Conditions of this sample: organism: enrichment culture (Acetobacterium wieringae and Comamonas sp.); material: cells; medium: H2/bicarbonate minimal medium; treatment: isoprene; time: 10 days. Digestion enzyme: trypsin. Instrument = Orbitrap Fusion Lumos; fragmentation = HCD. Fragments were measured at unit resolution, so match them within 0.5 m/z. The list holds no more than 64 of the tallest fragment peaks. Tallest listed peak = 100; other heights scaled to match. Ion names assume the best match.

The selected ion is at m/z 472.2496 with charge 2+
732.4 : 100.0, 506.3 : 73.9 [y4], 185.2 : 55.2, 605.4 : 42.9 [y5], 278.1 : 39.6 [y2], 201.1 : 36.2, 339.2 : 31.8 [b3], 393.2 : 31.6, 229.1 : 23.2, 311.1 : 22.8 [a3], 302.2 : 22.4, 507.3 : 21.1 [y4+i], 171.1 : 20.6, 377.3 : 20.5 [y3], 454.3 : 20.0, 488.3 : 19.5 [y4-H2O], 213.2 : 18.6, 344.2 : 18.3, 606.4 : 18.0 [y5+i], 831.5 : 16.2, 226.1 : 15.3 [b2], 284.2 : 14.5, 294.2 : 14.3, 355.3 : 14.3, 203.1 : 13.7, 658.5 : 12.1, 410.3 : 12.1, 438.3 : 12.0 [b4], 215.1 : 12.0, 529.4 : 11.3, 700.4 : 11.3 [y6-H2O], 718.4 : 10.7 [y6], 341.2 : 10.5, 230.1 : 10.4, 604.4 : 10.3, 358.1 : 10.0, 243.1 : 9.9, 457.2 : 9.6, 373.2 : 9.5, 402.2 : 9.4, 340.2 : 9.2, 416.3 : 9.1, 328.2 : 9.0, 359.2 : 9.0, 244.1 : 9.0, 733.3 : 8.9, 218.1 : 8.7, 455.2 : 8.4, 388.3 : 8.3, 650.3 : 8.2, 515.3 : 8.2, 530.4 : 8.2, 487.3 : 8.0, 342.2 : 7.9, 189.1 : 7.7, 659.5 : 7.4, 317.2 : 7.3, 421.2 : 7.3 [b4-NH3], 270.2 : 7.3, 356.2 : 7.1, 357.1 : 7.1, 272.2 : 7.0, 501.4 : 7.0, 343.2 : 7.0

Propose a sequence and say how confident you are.
1. [Gln->pyro-Glu]-QNLVEVMK (near certain, 99%)

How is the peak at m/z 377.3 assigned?
The peak at m/z 377.3 is assigned to y3, which represents the last 3 residues (VMK), charge 1+.

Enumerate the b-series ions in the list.
b2, b3 and b4.

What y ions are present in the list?
y2, y3, y4, y5 and y6.

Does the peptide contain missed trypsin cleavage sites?
The peptide contains none.